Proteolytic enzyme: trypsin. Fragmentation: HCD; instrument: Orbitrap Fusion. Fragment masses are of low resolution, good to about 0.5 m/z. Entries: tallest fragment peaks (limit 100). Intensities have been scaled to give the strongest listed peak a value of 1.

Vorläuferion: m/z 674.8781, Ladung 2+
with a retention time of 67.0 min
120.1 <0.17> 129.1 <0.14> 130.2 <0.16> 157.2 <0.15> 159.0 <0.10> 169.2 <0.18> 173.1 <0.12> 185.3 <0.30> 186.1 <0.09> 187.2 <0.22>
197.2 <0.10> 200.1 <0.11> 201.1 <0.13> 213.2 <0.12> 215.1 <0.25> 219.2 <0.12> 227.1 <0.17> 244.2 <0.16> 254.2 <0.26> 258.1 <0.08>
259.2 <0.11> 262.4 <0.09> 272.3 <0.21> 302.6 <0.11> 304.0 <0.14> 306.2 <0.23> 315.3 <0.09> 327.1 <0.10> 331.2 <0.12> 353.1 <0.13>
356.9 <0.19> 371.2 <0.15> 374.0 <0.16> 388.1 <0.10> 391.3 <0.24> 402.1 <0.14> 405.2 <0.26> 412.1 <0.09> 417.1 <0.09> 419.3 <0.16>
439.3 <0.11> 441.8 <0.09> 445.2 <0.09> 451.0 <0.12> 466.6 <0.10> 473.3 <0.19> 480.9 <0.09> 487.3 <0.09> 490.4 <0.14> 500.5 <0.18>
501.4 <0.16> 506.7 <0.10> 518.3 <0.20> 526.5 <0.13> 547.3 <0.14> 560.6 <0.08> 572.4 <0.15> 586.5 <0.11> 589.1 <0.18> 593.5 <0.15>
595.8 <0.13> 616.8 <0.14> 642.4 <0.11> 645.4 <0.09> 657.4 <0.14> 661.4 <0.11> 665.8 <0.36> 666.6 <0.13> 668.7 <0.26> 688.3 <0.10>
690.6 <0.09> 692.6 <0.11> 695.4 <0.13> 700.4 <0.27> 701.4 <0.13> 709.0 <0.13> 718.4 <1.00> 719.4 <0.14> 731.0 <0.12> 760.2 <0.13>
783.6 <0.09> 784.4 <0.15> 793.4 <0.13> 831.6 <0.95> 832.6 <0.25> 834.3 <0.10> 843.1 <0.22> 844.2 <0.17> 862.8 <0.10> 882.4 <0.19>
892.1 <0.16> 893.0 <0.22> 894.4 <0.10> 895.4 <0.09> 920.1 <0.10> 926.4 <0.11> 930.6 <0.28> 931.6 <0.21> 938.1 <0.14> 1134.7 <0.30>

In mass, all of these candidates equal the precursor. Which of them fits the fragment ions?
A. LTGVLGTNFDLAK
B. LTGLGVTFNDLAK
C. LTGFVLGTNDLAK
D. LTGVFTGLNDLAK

The answer is C. Match counts for b and y ions: 8 for A, 8 for B, 12 for C and 8 for D.

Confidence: 0.99
Identified fragments: 120.1 -> imm. F; 187.2 -> a2; 197.2 -> b2-H2O; 215.1 -> b2; 244.2 -> a3; 254.2 -> b3-H2O; 272.3 -> b3; 331.2 -> y3 or y6^2; 391.3 -> a4; 419.3 -> b4; 518.3 -> b5; 661.4 -> y6; 665.8 -> precursor-H2O^2; 700.4 -> y7-H2O; 718.4 -> y7; 719.4 -> y7 13C; 831.6 -> y8; 832.6 -> y8 13C; 930.6 -> y9; 931.6 -> y9 13C; 1134.7 -> y11